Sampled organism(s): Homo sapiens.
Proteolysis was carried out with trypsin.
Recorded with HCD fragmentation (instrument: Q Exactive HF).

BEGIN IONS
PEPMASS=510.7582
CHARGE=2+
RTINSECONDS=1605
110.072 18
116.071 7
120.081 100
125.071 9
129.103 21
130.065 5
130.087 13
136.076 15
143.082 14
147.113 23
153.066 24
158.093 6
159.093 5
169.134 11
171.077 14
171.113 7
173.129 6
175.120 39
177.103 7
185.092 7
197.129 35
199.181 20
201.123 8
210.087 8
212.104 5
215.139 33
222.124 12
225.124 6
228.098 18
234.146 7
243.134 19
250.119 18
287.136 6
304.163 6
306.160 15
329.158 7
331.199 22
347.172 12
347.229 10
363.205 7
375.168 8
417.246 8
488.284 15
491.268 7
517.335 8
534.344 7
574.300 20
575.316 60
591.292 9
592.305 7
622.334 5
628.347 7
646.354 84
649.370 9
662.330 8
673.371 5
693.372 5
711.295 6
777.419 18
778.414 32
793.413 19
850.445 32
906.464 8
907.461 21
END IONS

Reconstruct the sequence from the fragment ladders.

The precursor has m/z 510.7582 and charge 2+, which gives a neutral mass of 1019.502 Da.

Series: y; read from: C-terminus; start: water plus a proton (19.018):
y1 175.120: +156.102 = R
y2 304.163: +129.043 = E
y3 417.246: +113.083 = L/I
y4 488.284: +71.038 = A
y5 575.316: +87.032 = S
y6 646.354: +71.038 = A
y8 850.445: +204.091 = perhaps F + G (order unknown)
y9 907.461: +57.016 = G
Last y ion to MH+: 113.05 = A with the terminal +42.01

The b ions, taken from the N-terminus, build up from a proton (1.007):
b? 171.077: +170.070 = an open gap
b? 228.098: +57.021 = G
b? 375.168: +147.070 = F

Matched to (ac)-AGGFASALER, 1019.504 Da calc. The ladders do not distinguish L from I.

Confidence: 90%
Interpreted peaks: imm(F) (120.081), a2 (143.082), b2-18 (153.066), y1-17 (158.093), b2 (171.077), y1 (175.120), b3-18 (210.087), internal LE-28 (215.139), internal LE-18 (225.124), b3 (228.098), internal LE (243.134), y2-17 (287.136), y2 (304.163), a4 (347.172), b4 (375.168), y3 (417.246), y4 (488.284), y5 (575.316), y6-18 (628.347), y6 (646.354), y8 (850.445), y9 (907.461)